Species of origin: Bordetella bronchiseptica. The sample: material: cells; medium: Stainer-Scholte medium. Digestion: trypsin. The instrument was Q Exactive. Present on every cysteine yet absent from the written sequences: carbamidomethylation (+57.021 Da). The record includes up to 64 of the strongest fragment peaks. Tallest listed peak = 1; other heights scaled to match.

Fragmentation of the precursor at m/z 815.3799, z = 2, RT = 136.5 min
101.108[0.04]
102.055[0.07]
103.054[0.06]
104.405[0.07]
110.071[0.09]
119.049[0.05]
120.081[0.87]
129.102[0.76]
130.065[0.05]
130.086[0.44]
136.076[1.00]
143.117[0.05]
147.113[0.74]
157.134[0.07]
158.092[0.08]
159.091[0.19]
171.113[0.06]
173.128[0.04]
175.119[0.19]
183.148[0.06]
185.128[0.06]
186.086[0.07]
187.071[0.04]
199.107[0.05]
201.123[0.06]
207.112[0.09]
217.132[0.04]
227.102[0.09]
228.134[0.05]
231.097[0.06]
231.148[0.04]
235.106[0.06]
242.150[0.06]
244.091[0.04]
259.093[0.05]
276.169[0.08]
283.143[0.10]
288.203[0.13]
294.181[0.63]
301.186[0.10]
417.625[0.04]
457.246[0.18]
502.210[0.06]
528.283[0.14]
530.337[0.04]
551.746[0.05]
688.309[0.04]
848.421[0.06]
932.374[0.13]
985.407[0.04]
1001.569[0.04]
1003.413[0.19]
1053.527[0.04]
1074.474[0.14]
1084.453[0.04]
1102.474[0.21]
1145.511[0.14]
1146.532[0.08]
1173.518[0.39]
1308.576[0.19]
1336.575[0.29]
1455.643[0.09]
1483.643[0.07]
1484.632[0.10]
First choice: EEWSRDEAVAYFK (high)
PTMs: none | Calculated monoisotopic mass: 1628.7471 Da | Error: -1.1 ppm | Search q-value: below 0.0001 | From protein: Threonine--tRNA ligase (thrS, Q7WKF7)
Fragment assignments:
136.076: Imm-Y
120.081: Imm-F
129.102: y1-18
147.113: y1
294.181: y2
130.086: y1-17
1173.518: b10
1336.575: b11
1102.474: b9
1003.413: b8
159.091: Imm-W
457.246: y3
528.283: y4
932.374: b7
207.112: internal-AY-28
276.169: y2-18
102.055: a1
1483.643: b12
502.210: b8^2
235.106: internal-AY
231.097: a2
242.150: internal-AVA
171.113: internal-AV
259.093: b2
143.117: internal-AV-28
551.746: b9^2
688.309: b5
101.108: Imm-K
985.407: b8-18